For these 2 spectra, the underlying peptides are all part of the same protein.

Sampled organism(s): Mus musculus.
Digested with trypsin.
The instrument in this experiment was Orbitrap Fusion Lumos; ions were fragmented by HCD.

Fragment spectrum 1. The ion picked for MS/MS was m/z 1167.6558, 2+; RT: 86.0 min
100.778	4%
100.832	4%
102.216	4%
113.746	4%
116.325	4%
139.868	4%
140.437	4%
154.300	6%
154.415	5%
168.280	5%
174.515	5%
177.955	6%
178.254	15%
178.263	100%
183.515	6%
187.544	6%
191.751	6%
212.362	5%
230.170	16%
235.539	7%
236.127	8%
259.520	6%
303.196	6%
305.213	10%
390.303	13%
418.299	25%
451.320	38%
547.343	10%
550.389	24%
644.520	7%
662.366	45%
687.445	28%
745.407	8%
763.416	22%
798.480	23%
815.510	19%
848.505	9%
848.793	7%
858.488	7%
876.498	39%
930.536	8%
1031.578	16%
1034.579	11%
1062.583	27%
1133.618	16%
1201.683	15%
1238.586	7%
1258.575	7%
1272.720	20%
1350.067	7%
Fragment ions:
whole tag	305.213
a(1)+	390.303
b(1)+	418.299
y(1)+	451.320
b(2)+	547.343
y(2)+	550.389
b(3)+	662.366
y(3)+	687.445
b(4)-H2O+	745.407
b(4)+	763.416
y(4)-NH3+	798.480
y(4)+	815.510
a(5)+	848.505
b(5)-H2O+	858.488
b(5)+	876.498
y(5)+	930.536
y(6)+	1031.578
a(6)+	1034.579
b(6)+	1062.583
b(7)+	1133.618
y(8)+	1201.683
y(9)+	1272.720
Peptide: [+304.2071]-LEDTLWAGLTDQHVK[+304.2071], probability 99%

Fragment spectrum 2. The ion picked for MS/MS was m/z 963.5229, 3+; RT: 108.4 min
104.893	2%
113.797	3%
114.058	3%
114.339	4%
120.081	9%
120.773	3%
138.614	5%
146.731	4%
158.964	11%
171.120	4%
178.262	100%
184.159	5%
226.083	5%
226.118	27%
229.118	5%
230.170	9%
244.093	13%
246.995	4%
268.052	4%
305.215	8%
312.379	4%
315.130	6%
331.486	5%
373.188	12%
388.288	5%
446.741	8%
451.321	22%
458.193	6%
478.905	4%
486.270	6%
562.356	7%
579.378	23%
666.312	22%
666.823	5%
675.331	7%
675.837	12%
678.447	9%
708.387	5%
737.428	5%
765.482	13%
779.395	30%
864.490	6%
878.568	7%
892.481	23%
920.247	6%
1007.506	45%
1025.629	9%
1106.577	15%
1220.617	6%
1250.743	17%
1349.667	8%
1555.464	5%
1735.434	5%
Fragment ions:
imm(F)	120.081
int. NE-H2O	226.083
int. PQ	226.118
int. DL	229.118
int. NE	244.093
whole tag	305.215
int. NEA	315.130
int. PQF	373.188
y(1)+	451.321
int. PQFL	486.270
y(2)-NH3+	562.356
y(2)+	579.378
b(3)+	666.312
y(3)+	678.447
y(4)+	765.482
b(4)+	779.395
a(5)+	864.490
y(5)+	878.568
b(5)+	892.481
b(6)+	1007.506
y(6)+	1025.629
b(7)+	1106.577
b(8)+	1220.617
y(8)+	1250.743
b(9)+	1349.667
Peptide: [+304.2071]-DMDLIDVNEAFAPQFLSVQK[+304.2071], probability 99%

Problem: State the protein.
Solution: 3-ketoacyl-CoA thiolase, mitochondrial (Acaa2, Q8BWT1).

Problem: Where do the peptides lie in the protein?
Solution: LEDTLWAGLTDQHVK (144-158), DMDLIDVNEAFAPQFLSVQK (313-332).

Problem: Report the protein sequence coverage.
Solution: 35/397 residues (9%).